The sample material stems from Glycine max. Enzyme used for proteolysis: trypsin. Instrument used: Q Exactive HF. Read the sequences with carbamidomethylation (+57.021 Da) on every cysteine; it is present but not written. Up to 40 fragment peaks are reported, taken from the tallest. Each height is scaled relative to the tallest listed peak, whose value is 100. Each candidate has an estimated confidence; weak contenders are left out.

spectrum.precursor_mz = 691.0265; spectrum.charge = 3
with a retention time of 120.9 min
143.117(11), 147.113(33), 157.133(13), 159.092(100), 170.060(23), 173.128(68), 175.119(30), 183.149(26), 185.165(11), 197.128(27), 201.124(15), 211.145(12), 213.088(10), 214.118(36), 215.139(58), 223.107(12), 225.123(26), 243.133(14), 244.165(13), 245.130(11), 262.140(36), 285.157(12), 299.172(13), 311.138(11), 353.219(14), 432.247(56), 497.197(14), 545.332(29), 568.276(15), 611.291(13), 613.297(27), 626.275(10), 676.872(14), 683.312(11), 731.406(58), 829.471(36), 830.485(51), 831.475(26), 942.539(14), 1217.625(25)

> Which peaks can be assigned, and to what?
y_1 +K 147.113
y_2 +D 262.140
y_4 +GL 432.247
y_5 +L 545.332
y_6 +W 731.406
y_7 +V 830.485
y_11 1217.625
b_2 +VN 214.118
b_3 +A 285.157
b_7 613.297
internal-LQG 299.172
Imm-W 159.092

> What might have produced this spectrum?
VNAEGAALQGSGWVWLGLDK (prob. 0.99)

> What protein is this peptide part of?
Superoxide dismutase (LOC100785490, A5JVZ7), residues 153 to 172; the same sequence is also encoded elsewhere (other genes: 3).

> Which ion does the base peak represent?
m/z 159.092 is due to Imm-W, that is, the immonium ion of tryptophan.